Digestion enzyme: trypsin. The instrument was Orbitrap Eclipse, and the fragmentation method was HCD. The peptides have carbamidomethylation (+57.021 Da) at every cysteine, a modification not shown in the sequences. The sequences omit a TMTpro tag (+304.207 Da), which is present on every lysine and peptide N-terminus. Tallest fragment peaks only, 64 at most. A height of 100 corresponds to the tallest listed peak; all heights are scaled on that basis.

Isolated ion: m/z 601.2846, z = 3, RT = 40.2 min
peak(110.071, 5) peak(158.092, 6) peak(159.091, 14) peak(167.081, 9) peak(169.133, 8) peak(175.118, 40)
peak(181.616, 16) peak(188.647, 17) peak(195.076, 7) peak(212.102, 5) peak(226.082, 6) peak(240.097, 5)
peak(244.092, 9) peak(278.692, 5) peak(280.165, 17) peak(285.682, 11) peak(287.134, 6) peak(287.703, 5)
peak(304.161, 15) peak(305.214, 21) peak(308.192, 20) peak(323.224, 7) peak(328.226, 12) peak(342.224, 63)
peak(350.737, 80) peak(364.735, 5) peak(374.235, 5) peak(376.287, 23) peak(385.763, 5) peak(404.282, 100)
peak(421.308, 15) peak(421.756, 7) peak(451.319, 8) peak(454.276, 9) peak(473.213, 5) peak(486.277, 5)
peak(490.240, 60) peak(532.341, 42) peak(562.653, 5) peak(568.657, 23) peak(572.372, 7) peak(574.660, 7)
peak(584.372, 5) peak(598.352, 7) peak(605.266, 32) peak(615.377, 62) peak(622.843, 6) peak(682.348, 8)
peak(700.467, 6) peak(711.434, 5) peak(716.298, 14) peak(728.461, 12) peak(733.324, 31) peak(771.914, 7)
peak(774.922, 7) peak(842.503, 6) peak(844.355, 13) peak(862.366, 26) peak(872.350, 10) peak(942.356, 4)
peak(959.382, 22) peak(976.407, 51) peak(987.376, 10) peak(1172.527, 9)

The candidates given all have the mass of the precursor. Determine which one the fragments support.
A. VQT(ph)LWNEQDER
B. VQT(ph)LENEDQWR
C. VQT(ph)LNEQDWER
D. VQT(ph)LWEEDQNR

Choose C, VQT(ph)LNEQDWER. Match counts for b and y ions: 5 for A, 5 for B, 9 for C and 4 for D.

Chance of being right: 0.99
Ion assignments:
- 158.092: y1-NH3
- 159.091: immonium W
- 175.118: y1
- 226.082: int. NE-H2O
- 244.092: int. NE
- 287.134: y2-NH3
- 304.161: y2
- 305.214: cleaved tag
- 376.287: a1
- 404.282: b1
- 473.213: y3-NH3
- 490.240: y3
- 532.341: b2
- 605.266: y4
- 615.377: b3-H3PO4
- 716.298: y5-NH3
- 728.461: b4-H3PO4
- 733.324: y5
- 842.503: b5-H3PO4
- 844.355: y6-H2O
- 862.366: y6
- 959.382: y7-NH3
- 976.407: y7
- 1172.527: y9-H3PO4